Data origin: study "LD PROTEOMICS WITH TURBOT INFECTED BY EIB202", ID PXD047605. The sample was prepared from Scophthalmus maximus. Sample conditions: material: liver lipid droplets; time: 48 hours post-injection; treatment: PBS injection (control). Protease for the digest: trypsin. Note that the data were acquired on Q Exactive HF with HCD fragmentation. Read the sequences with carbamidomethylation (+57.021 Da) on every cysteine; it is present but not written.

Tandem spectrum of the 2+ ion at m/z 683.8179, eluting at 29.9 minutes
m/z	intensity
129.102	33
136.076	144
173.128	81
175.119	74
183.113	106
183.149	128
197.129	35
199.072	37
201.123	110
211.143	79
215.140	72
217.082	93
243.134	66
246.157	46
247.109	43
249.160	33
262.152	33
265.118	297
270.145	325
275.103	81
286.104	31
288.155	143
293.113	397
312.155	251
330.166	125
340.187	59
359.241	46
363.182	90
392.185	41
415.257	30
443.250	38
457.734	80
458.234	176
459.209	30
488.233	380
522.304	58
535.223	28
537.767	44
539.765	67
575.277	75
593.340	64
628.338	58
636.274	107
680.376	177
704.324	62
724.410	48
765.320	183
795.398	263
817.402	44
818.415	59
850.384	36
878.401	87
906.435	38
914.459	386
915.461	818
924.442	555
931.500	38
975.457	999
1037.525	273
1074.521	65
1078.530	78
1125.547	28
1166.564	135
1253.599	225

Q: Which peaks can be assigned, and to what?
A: [(175.119, "y(1) +R"), (363.182, "y(3) +GM"), (535.223, "y(5) +GD"), (636.274, "y(6) +T"), (765.320, "y(7) +E"), (878.401, "y(8) +L"), (975.457, "y(9) +P"), (488.233, "y(9)++"), (1074.521, "y(10) +V"), (537.767, "y(10)++"), (293.113, "b(2) +EY"), (392.185, "b(3) +V"), (275.103, "b(2)-H2O"), (265.118, "a(2)"), (340.187, "internal PLE"), (136.076, "imm Y")]

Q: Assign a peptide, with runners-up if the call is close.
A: {"EYVPLETGDGMR": "almost certain"}

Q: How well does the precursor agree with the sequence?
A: Computed m/z 683.8190, giving -1.6 ppm error.

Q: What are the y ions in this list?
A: y1, y3, y5, y6, y7, y8, y9 and y10.

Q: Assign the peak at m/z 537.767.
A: m/z 537.767 represents y(10)++, namely the last 10 residues (VPLETGDGMR), charge 2+.

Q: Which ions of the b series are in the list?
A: b2 and b3.